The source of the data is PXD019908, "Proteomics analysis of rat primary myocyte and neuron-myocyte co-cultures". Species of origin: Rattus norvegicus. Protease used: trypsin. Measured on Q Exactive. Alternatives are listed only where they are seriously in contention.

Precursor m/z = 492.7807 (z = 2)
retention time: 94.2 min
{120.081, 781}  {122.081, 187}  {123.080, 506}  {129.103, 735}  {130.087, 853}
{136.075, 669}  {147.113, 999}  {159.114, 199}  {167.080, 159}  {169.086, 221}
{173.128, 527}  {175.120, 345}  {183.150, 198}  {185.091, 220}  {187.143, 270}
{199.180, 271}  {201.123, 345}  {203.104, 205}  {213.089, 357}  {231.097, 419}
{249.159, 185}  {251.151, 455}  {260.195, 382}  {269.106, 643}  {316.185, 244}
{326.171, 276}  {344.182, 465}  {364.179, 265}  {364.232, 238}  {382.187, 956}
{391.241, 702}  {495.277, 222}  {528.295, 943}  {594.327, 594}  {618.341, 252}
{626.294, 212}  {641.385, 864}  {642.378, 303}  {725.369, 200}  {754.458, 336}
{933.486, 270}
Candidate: HILTEMLK
Assignment confidence: 98%
Modifications: none
Monoisotopic mass: 983.5474 Da
Share of listed intensity explained: 34%
Backbone bonds with an ion: 5 of 7
Source protein: Fibrous sheath-interacting protein 2 (Fsip2, A0ABK0LHF7)
Location: 1105-1112
Annotated peaks: y1-H2O+ at 129.103, y1-NH3+ at 130.087, y1+ at 147.113, b2+ at 251.151, y2+ at 260.195, internal LTE-H2O at 326.171, internal LTE at 344.182, b3+ at 364.232, y3+ at 391.241, b5+ at 594.327, b6+ at 725.369